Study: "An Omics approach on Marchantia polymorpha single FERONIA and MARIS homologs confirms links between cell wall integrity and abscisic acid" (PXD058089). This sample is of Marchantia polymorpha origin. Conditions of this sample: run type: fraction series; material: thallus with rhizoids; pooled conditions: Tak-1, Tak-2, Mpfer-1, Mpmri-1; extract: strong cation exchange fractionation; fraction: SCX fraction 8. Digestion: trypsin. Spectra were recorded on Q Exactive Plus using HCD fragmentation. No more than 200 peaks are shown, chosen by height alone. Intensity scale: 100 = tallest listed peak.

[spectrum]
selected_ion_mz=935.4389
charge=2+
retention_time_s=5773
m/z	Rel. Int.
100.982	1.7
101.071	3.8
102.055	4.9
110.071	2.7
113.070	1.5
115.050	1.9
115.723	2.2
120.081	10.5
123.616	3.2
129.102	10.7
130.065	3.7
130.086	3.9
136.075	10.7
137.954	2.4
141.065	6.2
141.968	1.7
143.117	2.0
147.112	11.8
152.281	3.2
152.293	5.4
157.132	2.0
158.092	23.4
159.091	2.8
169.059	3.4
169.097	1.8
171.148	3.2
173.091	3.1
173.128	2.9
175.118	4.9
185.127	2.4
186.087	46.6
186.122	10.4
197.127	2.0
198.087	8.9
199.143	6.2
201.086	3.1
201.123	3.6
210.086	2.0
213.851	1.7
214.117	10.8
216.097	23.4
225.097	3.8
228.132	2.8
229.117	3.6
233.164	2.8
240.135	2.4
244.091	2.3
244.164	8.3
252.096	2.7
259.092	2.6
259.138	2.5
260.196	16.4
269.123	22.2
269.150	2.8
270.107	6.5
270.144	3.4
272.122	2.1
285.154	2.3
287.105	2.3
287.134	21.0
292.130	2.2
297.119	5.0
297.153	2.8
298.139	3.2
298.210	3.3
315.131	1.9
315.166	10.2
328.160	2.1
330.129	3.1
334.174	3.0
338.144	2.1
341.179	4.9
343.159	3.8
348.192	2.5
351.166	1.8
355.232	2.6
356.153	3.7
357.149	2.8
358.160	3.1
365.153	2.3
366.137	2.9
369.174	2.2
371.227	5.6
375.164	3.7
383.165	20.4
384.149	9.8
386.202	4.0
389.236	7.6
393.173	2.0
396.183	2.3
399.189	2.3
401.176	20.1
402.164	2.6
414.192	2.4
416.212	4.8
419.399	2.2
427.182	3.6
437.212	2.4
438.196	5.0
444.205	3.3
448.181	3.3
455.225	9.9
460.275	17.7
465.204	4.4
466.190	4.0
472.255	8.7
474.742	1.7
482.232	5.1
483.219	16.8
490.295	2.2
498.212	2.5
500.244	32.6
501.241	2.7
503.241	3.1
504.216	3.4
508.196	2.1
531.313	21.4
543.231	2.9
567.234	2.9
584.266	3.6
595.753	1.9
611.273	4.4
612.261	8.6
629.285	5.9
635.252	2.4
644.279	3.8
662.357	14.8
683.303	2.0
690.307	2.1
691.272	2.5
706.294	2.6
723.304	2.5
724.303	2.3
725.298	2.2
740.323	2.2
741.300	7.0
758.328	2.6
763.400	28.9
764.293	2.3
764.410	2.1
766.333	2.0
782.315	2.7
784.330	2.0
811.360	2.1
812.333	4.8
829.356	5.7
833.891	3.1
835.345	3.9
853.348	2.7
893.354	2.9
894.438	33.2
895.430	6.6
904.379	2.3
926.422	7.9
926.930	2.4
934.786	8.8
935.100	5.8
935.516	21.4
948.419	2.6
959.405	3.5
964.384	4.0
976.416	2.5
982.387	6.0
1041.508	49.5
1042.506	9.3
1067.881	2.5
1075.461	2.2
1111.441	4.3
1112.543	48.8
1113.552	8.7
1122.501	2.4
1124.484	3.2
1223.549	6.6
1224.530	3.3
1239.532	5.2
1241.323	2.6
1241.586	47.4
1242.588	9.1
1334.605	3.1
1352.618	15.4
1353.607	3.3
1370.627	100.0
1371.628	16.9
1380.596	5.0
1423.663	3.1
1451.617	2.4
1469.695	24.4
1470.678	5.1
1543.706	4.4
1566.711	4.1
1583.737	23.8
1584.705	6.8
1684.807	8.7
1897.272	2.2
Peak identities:
147.112	y1 +K
260.196	y2 +I
389.236	y3 +E
460.275	y4 +A
531.313	y5 +A
662.357	y6 +M
763.400	y7 +T
894.438	y8 +M
1041.508	y9 +F
1112.543	y10 +A
1241.586	y11 +E
1370.627	y12 +E
1469.695	y13 +V
1583.737	y14 +N
186.087	b2 +NA
287.134	b3 +T
401.176	b4 +N
500.244	b5 +V
629.285	b6 +E
758.328	b7 +E
129.102	y1-H2O
130.086	y1-NH3
371.227	y3-H2O
1352.618	y12-H2O
1566.711	y14-NH3
833.891	y15-H2O++
169.059	b2-NH3
269.123	b3-H2O
270.107	b3-NH3
383.165	b4-H2O
384.149	b4-NH3
482.232	b5-H2O
483.219	b5-NH3
611.273	b6-H2O
612.261	b6-NH3
740.323	b7-H2O
741.300	b7-NH3
811.360	b8-H2O
812.333	b8-NH3
959.405	b9-NH3
158.092	a2
259.138	a3
926.422	p-H2O++
173.091	internal-AT
186.122	internal-NV-CO
198.087	internal-TN-H2O
201.086	internal-EA
201.123	internal-VE-CO
214.117	internal-NV
216.097	internal-TN
229.117	internal-VE
259.092	internal-EE
272.122	internal-AAE
297.153	internal-TNV-H2O
315.166	internal-TNV
330.129	internal-EEA
343.159	internal-NVE
358.160	internal-VEE
386.202	internal-ATNV
444.205	internal-TNVE
102.055	imm. E
120.081	imm. F
764.410	y7 iso1
926.930	p-H2O++ iso1
1042.506	y9 iso1
1113.552	y10 iso1
1242.588	y11 iso1
1371.628	y12 iso1
Ranked matches: {"NATNVEEAFMTMAAEIK": 0.99}
Molecular formula: C79H128N20O28S2; Share of listed intensity explained: 68%; Precursor neutral mass: 1868.863 Da